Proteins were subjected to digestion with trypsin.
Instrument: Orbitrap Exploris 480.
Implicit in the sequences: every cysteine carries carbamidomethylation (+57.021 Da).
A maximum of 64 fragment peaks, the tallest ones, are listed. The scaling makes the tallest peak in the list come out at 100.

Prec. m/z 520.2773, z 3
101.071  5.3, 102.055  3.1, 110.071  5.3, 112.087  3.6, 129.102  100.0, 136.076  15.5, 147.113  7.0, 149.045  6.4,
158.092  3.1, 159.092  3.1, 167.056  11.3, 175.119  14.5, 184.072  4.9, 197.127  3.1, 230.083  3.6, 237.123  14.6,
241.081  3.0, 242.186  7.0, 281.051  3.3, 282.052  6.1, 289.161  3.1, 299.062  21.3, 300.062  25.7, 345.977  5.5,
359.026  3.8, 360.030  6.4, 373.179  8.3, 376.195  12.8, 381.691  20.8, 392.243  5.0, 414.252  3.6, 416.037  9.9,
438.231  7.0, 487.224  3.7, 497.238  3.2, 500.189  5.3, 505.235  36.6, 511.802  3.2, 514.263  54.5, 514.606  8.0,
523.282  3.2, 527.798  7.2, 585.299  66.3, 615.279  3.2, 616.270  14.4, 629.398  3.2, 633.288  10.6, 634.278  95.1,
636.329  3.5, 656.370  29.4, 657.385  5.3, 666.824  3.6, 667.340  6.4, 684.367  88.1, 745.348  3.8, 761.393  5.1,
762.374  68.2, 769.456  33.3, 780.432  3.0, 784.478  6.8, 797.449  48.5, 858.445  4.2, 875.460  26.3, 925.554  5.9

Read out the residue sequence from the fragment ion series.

The precursor, m/z 520.2773 with charge state 3+, has neutral mass 1557.810 Da.

y ladder (C-terminus first), start = water + proton (19.018):
y1 175.119: +156.101 = R
y2 289.161: +114.042 = N
y3 376.195: +87.034 = S
y4 505.235: +129.040 = E
y5 634.278: +129.043 = tentatively E
y6 762.374: +128.096 = K
y7 875.460: +113.086 = L/I
Difference between MH+ and the last y ion: 683.36 = unidentified residues

b series, read from the N-terminus, beginning at a proton (1.007):
b(n) 514.263: +513.256 = unidentified residues
b(n) 585.299: +71.036 = A
b(n) 684.367: +99.068 = V
b(n) 797.449: +113.082 = L/I
b(n) 925.554: +128.105 = K

These steps get as far as [gap 513.256]AVLK[gap 129.043]ESNR, leaving the gaps open. Each L may be isoleucine.

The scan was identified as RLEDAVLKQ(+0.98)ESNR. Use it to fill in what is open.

513.256: RLED, 513.255 by calculation
129.043: Q(+0.98), 129.043 by calculation
The whole peptide comes to 1557.811 Da, against 1557.810 measured.

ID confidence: high, 99%
Peak assignments:
E immonium: 102.06
R-NH3 immonium: 112.09
y1-NH3: 158.09
y1: 175.12
internal LK: 242.19
y2: 289.16
y6-NH3 2+: 373.18
y3: 376.20
y6 2+: 381.69
y7 2+: 438.23
y4-H2O: 487.22
b4-NH3: 497.24
y4: 505.24
b4: 514.26
prec-NH3 3+: 514.61
y9 2+: 523.28
b9 2+: 527.80
b5: 585.30
y5-H2O: 616.27
y5: 634.28
a6: 656.37
b6-NH3: 667.34
b6: 684.37
y6-NH3: 745.35
y6: 762.37
a7: 769.46
b7-NH3: 780.43
b7: 797.45
y7: 875.46
b8: 925.55